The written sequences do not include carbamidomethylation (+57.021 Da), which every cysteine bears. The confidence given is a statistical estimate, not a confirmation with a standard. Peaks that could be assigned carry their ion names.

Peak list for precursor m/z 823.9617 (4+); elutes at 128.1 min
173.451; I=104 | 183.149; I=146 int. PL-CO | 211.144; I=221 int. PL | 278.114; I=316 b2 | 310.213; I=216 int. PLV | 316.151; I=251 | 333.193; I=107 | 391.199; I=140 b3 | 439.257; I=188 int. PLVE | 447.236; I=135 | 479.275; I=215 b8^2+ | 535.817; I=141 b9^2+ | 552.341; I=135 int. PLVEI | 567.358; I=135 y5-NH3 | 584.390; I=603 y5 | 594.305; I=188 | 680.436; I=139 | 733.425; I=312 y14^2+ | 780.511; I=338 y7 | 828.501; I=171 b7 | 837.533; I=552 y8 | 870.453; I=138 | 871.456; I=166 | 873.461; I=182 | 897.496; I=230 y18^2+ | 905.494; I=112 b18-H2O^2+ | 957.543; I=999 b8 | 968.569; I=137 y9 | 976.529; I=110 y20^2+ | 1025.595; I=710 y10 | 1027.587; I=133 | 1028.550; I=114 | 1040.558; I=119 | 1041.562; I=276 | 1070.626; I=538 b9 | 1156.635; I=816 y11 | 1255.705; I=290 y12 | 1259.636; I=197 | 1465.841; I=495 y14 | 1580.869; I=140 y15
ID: YNLKPLVEIVATGTGGVDPLVMGMGPVPAIRK, 99%
Modified residues: none; Monoisotopic mass: 3291.8087 Da; Intensity explained: 79%; Bond coverage: 16 of 31; Protein: Acetyl-CoA C-acetyltransferase (atoB, D5RE94); Observed mass: 3291.818 Da; Residues whose order the peaks leave open: Y1-N2, K4-V7, V10-T12, G13-T14, G15-V17, P19-L20, P26-V27, P28-K32
Probable second peptide in the scan: SDLASMGIYIFNWK, charge 2, m/z 822.91; its peaks: 316.151 (b3); 333.193 (y2); 447.236 (y3); 594.305 (y4); 870.453 (y6); 1040.558 (y8)

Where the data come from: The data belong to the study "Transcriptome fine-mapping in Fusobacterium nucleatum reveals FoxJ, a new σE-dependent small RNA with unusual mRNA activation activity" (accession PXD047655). Sample from Fusobacterium nucleatum subsp. nucleatum ATCC 23726. Conditions of this sample: strain: ATCC 23726; material: cells; genome: NZ_CP028109.1. Enzyme used for proteolysis: trypsin. The mass spectrometer used was Orbitrap Fusion, with HCD as the fragmentation method.